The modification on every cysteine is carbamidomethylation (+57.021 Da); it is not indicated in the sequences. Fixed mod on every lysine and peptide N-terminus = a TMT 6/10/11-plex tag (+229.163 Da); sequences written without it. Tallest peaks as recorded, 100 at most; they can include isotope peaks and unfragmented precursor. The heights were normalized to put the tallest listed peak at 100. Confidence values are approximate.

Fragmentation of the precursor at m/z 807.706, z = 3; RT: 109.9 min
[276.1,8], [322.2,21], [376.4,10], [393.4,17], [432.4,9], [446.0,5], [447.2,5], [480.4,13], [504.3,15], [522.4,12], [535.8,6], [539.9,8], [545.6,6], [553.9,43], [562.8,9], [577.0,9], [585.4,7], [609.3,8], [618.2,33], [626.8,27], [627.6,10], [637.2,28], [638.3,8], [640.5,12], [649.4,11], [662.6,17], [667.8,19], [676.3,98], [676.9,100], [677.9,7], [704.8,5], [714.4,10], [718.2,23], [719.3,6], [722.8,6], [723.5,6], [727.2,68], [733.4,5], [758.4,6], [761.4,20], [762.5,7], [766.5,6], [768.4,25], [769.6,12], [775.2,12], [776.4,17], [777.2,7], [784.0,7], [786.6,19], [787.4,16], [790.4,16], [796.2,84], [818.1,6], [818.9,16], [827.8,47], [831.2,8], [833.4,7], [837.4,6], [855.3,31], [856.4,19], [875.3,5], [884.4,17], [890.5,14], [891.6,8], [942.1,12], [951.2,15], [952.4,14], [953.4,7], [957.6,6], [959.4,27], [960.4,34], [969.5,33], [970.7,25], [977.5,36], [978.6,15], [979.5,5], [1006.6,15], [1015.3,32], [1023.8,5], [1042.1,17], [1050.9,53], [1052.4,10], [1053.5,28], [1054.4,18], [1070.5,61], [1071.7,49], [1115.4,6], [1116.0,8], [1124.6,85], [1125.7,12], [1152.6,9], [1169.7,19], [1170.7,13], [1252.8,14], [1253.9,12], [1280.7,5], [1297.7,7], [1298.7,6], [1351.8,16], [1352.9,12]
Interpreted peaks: y2 (322.2); y3 (393.4); b2 (432.4); y4 (522.4); y9^2+ (535.8); y10^2+ (585.4); b10^2+ (626.8); y5 (637.2); y5 isotope (638.3); y11-18^2+ (640.5); y11^2+ (649.4); b11^2+ (676.3); y12^2+ (722.8); b12^2+ (727.2); b5-18 (758.4); y13^2+ (766.5); y6 (768.4); b5 (776.4); b5 isotope (777.2); b13^2+ (784.0); b14^2+ (827.8); b6 (833.4); y7-18 (837.4); y7 (855.3); y7 isotope (856.4); b7 (890.5); b7 isotope (891.6); b8-18 (959.4); b8-17 (960.4); y8 (969.5); b8 (977.5); b8 isotope (978.6); b17^2+ (1015.3); b18^2+ (1050.9); y9-18 (1052.4); y9 (1070.5); y9 isotope (1071.7); b9 (1124.6); b9 isotope (1125.7); y10 (1169.7); y10 isotope (1170.7); y11 (1297.7); y11 isotope (1298.7); b11 (1351.8); b11 isotope (1352.9)
Candidates:
#1 MATENGGSFQVTNSMDEAFR	secure
Molecular formula: C98[13C]4H158N27[15N]O36S2
Monoisotopic mass: 2420.0939 Da
Bonds covered: 15 of 19
Protein match: ornithine carbamoyltransferase (PAPYR_676, M4QW99)
Protein positions: 258-277
Measured neutral mass: 2420.096 Da
Order taken from the database: M1-A2, T3-N5, F19-R20

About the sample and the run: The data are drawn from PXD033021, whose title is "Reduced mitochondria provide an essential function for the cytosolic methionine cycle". Taxonomy: Paratrimastix pyriformis. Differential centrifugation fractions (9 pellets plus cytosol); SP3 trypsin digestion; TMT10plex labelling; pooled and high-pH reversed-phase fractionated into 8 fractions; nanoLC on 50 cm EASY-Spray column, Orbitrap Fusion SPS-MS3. Peptides were produced with trypsin as the protease. Which instrument and fragmentation? Orbitrap Fusion and CID. Low-resolution MS/MS; allow 0.5 m/z on fragment masses.